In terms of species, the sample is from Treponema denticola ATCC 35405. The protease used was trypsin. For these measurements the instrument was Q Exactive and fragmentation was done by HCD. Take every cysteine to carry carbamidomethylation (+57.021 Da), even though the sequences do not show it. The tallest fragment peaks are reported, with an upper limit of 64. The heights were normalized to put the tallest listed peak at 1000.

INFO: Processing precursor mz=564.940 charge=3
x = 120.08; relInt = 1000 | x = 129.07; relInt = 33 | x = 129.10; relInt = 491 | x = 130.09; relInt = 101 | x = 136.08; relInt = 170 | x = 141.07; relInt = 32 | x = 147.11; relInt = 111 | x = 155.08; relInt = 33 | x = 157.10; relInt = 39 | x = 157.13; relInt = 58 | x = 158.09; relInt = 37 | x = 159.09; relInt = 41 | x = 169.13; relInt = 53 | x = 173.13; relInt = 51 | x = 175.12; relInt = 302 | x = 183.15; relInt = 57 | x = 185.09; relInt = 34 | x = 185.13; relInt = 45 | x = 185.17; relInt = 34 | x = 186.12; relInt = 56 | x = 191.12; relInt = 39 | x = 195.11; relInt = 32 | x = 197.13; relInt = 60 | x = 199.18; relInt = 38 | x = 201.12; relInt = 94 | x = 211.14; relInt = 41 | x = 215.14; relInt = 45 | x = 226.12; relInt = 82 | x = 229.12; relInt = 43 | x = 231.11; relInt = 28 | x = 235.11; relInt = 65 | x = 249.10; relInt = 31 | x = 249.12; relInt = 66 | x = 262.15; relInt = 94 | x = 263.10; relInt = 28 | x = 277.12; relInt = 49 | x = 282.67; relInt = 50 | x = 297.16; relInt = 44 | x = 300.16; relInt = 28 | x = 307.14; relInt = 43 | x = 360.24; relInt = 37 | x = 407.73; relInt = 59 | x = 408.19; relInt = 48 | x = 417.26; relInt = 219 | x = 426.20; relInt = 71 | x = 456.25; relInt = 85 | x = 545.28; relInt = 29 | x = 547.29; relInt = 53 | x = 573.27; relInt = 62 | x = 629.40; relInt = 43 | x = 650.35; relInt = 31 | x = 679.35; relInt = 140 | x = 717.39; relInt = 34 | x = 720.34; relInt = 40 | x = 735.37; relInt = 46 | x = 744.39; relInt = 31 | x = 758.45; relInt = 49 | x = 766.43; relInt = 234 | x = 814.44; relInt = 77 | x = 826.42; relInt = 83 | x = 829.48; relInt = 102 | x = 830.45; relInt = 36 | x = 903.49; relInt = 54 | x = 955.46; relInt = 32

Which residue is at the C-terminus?
Arginine, written R.

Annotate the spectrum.
- immonium F, 120.08
- y1-NH3, 158.09
- y1, 175.12
- y5++, 282.67
- b3-H2O, 297.16
- y3, 360.24
- y4, 417.26
- b4-H2O, 426.20
- b5-H2O, 573.27
- y6, 679.35
- b6-H2O, 720.34
- y7, 826.42
- y8, 955.46

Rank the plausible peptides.
EGKEFFEFDFGGKR, high

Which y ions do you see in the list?
y1, y3, y4, y5, y6, y7 and y8.

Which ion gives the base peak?
The signal at m/z 120.08 is annotated immonium F: the immonium ion of phenylalanine.